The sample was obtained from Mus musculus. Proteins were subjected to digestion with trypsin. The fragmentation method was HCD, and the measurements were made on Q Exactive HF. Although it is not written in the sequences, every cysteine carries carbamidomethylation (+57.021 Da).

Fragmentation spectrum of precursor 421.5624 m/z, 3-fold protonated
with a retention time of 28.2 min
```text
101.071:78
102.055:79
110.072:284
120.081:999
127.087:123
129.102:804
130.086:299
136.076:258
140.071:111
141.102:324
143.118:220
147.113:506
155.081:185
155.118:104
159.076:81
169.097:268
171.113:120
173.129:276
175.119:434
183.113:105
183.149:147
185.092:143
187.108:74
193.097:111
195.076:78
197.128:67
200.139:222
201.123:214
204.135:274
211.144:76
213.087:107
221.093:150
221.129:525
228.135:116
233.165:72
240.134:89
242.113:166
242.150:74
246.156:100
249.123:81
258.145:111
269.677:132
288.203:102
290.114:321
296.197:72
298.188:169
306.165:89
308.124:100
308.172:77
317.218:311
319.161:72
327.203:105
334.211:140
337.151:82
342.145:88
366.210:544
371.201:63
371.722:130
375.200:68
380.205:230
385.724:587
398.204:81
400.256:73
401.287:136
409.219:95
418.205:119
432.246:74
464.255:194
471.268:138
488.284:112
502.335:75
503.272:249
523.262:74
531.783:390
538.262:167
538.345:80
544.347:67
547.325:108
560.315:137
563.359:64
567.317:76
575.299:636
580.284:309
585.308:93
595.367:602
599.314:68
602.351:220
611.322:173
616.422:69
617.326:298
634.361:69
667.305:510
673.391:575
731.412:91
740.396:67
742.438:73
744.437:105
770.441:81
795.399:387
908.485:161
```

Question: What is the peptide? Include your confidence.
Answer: LSGPLKEEYAR
Match confidence: confident

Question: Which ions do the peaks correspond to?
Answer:
* 102.06 = imm E
* 136.08 = imm Y
* 173.13 = a2+
* 175.12 = y1+
* 183.11 = b2-H2O+
* 201.12 = b2+
* 240.13 = b3-H2O+
* 242.11 = internal-SGP
* 246.16 = y2+
* 258.15 = b3+
* 398.20 = y6++
* 409.22 = y3+
* 503.27 = y8++
* 531.78 = y9++
* 538.26 = y4+
* 575.30 = y10++
* 667.31 = y5+
* 795.40 = y6+
* 908.49 = y7+

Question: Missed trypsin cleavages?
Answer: The sequence shows 1: after K6.

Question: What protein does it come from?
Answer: Phosphomevalonate kinase (Pmvk, Q9D1G2), residues 43 to 53.

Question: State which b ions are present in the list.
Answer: b2 and b3.